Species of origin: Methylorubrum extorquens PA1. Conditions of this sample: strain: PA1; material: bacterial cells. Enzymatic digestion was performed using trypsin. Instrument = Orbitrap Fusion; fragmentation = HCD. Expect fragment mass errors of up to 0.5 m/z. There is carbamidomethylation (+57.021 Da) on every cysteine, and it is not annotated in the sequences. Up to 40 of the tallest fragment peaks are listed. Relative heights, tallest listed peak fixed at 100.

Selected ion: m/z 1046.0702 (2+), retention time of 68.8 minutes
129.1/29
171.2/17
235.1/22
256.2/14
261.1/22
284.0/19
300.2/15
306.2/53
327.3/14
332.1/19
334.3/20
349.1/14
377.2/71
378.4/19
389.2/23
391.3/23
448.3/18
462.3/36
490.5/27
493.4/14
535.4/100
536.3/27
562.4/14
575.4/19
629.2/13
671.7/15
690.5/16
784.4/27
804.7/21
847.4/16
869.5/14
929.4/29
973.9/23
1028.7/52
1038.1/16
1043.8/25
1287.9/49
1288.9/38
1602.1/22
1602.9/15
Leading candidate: AYAAIANEPFPVQAIPYKK - highly likely
Modifications: none
Chemical formula: C100H151N23O26
Theoretical neutral mass: 2090.1201 Da
Precursor mass error: +2.8 ppm
Cleavages seen: 8 of 18
Measured neutral mass: 2090.126 Da
Order not fixed by the main ion series: A1-Y2, A6-E8, P9-F10, P11-V12, Q13-I15, P16-K19
Identified fragments:
129.1  y1-H2O
235.1  b2
306.2  b3
349.1  a4
377.2  b4
378.4  b4 iso1
462.3  a5
490.5  b5
535.4  y4
536.3  y4 iso1
804.7  b8
847.4  y7
929.4  y17++
1043.8  y9
1287.9  y11
1288.9  y11 iso1
1602.1  y14
1602.9  y14 iso1